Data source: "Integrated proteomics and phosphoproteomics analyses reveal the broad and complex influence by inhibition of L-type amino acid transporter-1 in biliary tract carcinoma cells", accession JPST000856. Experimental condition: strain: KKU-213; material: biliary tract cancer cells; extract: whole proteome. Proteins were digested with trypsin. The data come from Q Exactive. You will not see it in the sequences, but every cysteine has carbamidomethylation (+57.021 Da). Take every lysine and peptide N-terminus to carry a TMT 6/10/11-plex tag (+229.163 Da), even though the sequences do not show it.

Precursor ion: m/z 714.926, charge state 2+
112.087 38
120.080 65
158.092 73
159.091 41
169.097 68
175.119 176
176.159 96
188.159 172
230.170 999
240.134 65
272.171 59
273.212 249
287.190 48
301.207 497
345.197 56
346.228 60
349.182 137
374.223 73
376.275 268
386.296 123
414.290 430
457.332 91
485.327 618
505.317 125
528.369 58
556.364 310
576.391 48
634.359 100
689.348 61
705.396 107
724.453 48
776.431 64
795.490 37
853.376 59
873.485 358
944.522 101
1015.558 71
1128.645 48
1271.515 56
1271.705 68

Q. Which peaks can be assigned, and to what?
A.
376.275  y(1) +K
505.317  y(2) +E
634.359  y(3) +E
705.396  y(4) +A
776.431  y(5) +A
873.485  y(6) +P
944.522  y(7) +A
1015.558  y(8) +A
1128.645  y(9) +L
301.207  b(1) +A
414.290  b(2) +L
485.327  b(3) +A
556.364  b(4) +A
724.453  b(6) +PA
795.490  b(7) +A
273.212  a(1)
386.296  a(2)
457.332  a(3)
528.369  a(4)
169.097  int(AP)
240.134  int(AAP)
230.170  tag ion

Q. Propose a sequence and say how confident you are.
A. ALAAPAAEEK
Reliability: near certain

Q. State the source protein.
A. Large neutral amino acids transporter small subunit 1 (SLC7A5, Q01650), residues 10 to 19.

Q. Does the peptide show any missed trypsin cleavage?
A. None were missed.

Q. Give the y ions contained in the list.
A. y1, y2, y3, y4, y5, y6, y7, y8 and y9.